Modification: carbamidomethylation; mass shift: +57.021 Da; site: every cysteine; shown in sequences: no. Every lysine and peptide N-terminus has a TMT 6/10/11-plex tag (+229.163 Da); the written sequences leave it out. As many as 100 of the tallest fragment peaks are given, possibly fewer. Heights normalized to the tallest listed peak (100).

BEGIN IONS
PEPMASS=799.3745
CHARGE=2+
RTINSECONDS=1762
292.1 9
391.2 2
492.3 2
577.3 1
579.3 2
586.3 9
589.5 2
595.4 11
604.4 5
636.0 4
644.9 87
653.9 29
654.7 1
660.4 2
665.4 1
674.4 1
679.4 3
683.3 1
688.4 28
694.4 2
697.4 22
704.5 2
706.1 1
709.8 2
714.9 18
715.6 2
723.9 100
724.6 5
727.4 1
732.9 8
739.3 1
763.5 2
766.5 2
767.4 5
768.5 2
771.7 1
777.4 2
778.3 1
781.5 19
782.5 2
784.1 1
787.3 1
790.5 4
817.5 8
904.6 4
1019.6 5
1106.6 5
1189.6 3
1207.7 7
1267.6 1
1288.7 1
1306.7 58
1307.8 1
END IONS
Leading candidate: TSNGDLSDSTVSAD
Confidence: confident
PTMs: only the fixed ones | Explained intensity: 26% | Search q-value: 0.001 | Source protein: WASH complex subunit 4 (WASHC4, Q2M389) | Species: Homo sapiens | Observed mass: 1596.734 Da | Termini: one end was not made by the enzyme | Order not fixed by the main ion series: T1-L6, S12-D14
Peak identities:
| m/z | ion |
|---|---|
| 292.1 | y3 |
| 391.2 | y4 |
| 492.3 | y5 |
| 579.3 | y6 |
| 694.4 | y7 |
| 781.5 | y8 |
| 782.5 | y8 isotope |
| 790.5 | p-H2O++ |
| 817.5 | b6 |
| 904.6 | b7 |
| 1019.6 | b8 |
| 1106.6 | b9 |
| 1189.6 | b10-H2O |
| 1207.7 | b10 |
| 1306.7 | b11 |
| 1307.8 | b11 isotope |

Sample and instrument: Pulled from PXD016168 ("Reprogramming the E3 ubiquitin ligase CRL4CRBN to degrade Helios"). Species of origin: Homo sapiens. The sample: run type: fraction series; strain: Jurkat; material: cells; health: T-cell acute lymphoblastic leukemia cell line; time: 4 hours; tmt channels: vehicle (DMSO) x3, ALV1 1 µM, ALV2 1 µM; fraction: 12. The digestion used trypsin. Acquired on Orbitrap Fusion Lumos with CID. Fragment masses are of low resolution, good to about 0.5 m/z.